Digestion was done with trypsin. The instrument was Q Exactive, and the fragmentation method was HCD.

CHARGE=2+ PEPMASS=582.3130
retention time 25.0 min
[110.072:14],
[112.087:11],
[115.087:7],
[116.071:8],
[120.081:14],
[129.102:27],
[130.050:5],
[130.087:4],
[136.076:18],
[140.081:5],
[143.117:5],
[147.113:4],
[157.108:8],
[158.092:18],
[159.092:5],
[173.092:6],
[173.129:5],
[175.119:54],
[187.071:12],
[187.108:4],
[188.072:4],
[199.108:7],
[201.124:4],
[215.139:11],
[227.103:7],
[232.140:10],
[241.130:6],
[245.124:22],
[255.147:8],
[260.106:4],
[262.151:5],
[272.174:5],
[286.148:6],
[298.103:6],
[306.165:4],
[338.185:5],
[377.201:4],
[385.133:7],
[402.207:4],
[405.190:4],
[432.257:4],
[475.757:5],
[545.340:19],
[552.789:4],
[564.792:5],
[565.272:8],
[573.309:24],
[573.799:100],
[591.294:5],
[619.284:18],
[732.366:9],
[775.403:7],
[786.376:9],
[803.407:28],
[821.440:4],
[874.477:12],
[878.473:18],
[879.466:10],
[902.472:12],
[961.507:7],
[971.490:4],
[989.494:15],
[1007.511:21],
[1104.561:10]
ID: REGFELAVSR
Confidence: very high
Chemical formula: C50H82N16O16; Theoretical neutral mass: 1162.6095 Da; Precursor mass error: +1.7 ppm; Backbone bonds with an ion: 7 of 9; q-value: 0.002; Precursor neutral mass: 1162.611 Da
Assigned peaks:
[110.072:14] <n/a>,
[112.087:11] <imm(R-NH3)>,
[115.087:7] <n/a>,
[116.071:8] <n/a>,
[120.081:14] <imm(F)>,
[129.102:27] <n/a>,
[130.050:5] <n/a>,
[130.087:4] <n/a>,
[136.076:18] <n/a>,
[140.081:5] <n/a>,
[143.117:5] <n/a>,
[147.113:4] <n/a>,
[157.108:8] <y1-H2O>,
[158.092:18] <y1-NH3>,
[159.092:5] <n/a>,
[173.092:6] <n/a>,
[173.129:5] <n/a>,
[175.119:54] <y1>,
[187.071:12] <internal EG>,
[187.108:4] <internal VS>,
[188.072:4] <n/a>,
[199.108:7] <n/a>,
[201.124:4] <n/a>,
[215.139:11] <n/a>,
[227.103:7] <n/a>,
[232.140:10] <n/a>,
[241.130:6] <n/a>,
[245.124:22] <y2-NH3>,
[255.147:8] <n/a>,
[260.106:4] <n/a>,
[262.151:5] <y2>,
[272.174:5] <n/a>,
[286.148:6] <b2>,
[298.103:6] <n/a>,
[306.165:4] <n/a>,
[338.185:5] <n/a>,
[377.201:4] <n/a>,
[385.133:7] <n/a>,
[402.207:4] <b7++>,
[405.190:4] <n/a>,
[432.257:4] <y4>,
[475.757:5] <n/a>,
[545.340:19] <y5>,
[552.789:4] <n/a>,
[564.792:5] <n/a>,
[565.272:8] <n/a>,
[573.309:24] <parent-H2O++>,
[573.799:100] <parent-NH3++>,
[591.294:5] <n/a>,
[619.284:18] <b5>,
[732.366:9] <b6>,
[775.403:7] <n/a>,
[786.376:9] <b7-NH3>,
[803.407:28] <b7>,
[821.440:4] <n/a>,
[874.477:12] <a8>,
[878.473:18] <y8>,
[879.466:10] <n/a>,
[902.472:12] <b8>,
[961.507:7] <n/a>,
[971.490:4] <b9-H2O>,
[989.494:15] <n/a>,
[1007.511:21] <y9>,
[1104.561:10] <n/a>